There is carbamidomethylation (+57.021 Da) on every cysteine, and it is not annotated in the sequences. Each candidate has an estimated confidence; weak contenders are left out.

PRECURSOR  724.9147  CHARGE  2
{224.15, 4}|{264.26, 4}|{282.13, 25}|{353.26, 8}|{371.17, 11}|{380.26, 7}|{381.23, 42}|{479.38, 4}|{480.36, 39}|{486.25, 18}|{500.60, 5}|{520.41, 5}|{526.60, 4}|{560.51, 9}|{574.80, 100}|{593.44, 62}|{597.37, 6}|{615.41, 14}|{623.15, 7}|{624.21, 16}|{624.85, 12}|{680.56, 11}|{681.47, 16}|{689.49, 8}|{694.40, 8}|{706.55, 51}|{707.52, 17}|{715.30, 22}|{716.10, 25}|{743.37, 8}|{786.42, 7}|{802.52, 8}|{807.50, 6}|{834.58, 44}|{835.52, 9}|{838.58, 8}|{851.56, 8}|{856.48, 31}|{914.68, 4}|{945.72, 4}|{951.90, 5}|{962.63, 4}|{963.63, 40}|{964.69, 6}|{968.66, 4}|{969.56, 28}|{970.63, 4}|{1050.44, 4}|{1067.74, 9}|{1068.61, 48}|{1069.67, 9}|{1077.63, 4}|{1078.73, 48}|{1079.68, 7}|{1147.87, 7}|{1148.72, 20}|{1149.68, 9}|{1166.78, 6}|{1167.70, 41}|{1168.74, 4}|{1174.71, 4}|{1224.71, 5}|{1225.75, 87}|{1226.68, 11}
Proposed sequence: SK[Label:13C(6)15N(2)]FDEQIIVVPR[Label:13C(6)15N(4)]
ID confidence: very high
Modified residues: a heavy SILAC label on K2 and a heavy SILAC label on R12; Bond coverage: 10 of 11; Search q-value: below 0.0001; Protein match: MutT/nudix family protein (NWMN_1571, A0A0H3KGZ4); Location: 2-13; Precursor neutral mass: 1447.815 Da; Order not fixed by the main ion series: P11-R12
Peaks accounted for: [(224.15, "b2"), (264.26, "y2-H2O"), (282.13, "y2"), (353.26, "b3-H2O"), (371.17, "b3"), (381.23, "y3"), (480.36, "y4"), (486.25, "b4"), (593.44, "y5"), (597.37, "b5-H2O"), (615.41, "b5"), (681.47, "y11^2"), (689.49, "y6-NH3"), (706.55, "y6"), (707.52, "y6 M+1"), (716.10, "parent-H2O^2"), (743.37, "b6"), (834.58, "y7"), (835.52, "y7 M+1"), (856.48, "b7"), (945.72, "y8-H2O"), (963.63, "y8"), (964.69, "y8 M+1"), (969.56, "b8"), (970.63, "b8 M+1"), (1068.61, "b9"), (1069.67, "b9 M+1"), (1078.73, "y9"), (1079.68, "y9 M+1"), (1167.70, "b10"), (1168.74, "b10 M+1"), (1225.75, "y10"), (1226.68, "y10 M+1")]

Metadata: Material from Staphylococcus aureus subsp. aureus str. Newman was analysed. Conditions of this sample: strain: Newman; material: cells; medium: chemically defined medium without methionine; treatment: methionine addition after methionine deprivation; dose: 10 mM methionine. The sample was digested using trypsin. Low-resolution MS/MS; allow 0.5 m/z on fragment masses.